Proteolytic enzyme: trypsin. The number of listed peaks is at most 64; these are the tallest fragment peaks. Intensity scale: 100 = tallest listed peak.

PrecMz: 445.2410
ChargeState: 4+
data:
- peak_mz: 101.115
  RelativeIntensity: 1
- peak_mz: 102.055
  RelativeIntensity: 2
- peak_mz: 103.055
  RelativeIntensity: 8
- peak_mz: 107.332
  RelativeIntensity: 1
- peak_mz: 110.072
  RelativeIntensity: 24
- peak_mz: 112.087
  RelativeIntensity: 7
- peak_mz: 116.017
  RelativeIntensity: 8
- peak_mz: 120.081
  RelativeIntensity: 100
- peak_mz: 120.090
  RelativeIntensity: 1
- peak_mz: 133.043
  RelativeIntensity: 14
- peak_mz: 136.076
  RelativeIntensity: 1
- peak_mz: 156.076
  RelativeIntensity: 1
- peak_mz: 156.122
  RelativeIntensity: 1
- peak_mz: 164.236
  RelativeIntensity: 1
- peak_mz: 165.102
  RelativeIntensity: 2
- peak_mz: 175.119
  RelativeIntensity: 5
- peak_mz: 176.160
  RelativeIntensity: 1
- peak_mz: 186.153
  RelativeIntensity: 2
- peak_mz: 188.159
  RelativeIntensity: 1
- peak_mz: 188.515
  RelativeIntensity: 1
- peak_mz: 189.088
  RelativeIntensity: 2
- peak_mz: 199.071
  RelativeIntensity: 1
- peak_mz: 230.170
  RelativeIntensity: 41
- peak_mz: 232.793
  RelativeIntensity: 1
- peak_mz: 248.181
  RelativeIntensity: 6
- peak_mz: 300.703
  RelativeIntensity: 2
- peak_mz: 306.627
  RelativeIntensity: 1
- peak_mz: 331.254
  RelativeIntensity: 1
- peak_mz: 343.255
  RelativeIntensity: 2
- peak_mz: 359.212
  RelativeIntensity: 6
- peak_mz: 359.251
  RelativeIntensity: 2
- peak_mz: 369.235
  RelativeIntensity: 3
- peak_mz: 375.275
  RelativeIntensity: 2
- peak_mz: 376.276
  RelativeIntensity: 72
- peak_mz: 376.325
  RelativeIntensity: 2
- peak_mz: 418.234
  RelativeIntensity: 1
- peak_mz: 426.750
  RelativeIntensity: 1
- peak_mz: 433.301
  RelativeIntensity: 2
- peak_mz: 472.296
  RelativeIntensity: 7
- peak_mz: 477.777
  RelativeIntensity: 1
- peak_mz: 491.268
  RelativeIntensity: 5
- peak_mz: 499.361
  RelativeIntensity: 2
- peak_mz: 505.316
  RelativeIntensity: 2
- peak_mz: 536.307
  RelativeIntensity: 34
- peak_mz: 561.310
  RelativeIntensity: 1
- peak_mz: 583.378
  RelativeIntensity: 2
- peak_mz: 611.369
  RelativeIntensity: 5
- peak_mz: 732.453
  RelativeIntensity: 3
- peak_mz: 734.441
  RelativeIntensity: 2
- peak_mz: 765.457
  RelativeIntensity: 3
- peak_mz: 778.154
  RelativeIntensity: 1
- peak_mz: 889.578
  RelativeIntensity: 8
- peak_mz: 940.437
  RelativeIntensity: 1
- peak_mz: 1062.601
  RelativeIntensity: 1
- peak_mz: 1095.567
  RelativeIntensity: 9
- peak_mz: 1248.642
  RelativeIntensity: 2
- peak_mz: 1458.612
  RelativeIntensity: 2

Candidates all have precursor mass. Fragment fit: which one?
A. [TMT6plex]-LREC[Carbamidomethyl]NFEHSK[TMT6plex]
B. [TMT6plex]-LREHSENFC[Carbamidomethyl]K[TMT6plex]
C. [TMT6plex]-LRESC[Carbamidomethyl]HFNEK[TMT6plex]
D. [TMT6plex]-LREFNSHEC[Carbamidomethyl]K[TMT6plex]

Chosen: B ([TMT6plex]-LREHSENFC[Carbamidomethyl]K[TMT6plex]). b and y ions matched to peaks: 3 for A, 8 for B, 4 for C and 4 for D.

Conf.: near certain, 99%
Fragment matches: imm(E) 102.055, imm(H) 110.072, imm(R-NH3) 112.087, imm(F) 120.081, imm(C(cam)) 133.043, intact tag 230.170, b1+ 343.255, y1-NH3+ 359.251, y1+ 376.276, b5-NH3++ 418.234, b5++ 426.750, b6++ 491.268, b2+ 499.361, y2+ 536.307, b3-NH3+ 611.369, b4+ 765.457, b7+ 1095.567